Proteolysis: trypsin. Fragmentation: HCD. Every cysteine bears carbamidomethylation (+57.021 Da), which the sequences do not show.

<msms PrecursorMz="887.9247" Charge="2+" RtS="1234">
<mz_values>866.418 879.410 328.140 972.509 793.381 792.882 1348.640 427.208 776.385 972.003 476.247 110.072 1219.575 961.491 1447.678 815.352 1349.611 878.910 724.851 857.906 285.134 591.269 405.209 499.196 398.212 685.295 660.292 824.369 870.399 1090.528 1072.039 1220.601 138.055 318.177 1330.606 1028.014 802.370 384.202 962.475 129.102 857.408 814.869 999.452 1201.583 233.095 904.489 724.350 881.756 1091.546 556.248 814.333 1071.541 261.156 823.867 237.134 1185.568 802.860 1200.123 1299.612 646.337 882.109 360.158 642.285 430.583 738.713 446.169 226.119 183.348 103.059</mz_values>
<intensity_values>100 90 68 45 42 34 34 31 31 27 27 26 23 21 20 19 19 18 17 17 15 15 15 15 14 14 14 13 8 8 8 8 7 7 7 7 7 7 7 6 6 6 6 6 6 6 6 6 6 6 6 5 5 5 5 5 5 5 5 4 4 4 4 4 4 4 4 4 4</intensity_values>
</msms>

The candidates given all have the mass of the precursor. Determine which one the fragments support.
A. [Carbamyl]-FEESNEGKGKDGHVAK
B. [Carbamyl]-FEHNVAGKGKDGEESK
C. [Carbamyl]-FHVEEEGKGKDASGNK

C, i.e. [Carbamyl]-FHVEEEGKGKDASGNK. In terms of matched b and y ions, the counts are 2 for A, 2 for B and 22 for C.

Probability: 0.99
Peak assignments:
* 879.410 = parent-NH3++
* 328.140 = b2
* 793.381 = y15++ iso1
* 792.882 = y15++
* 1348.640 = y13
* 427.208 = b3
* 776.385 = y8
* 476.247 = y5
* 110.072 = immonium H
* 1219.575 = y12
* 961.491 = y10
* 1447.678 = y14
* 878.910 = parent-H2O++
* 591.269 = y6
* 405.209 = y4
* 685.295 = b5
* 1090.528 = y11
* 318.177 = y3
* 1330.606 = y13-H2O
* 129.102 = y1-H2O
* 814.869 = b15++
* 999.452 = b8
* 1201.583 = y12-H2O
* 904.489 = y9
* 724.350 = y14++
* 556.248 = b4
* 814.333 = b6
* 261.156 = y2
* 237.134 = int HV
* 1299.612 = b11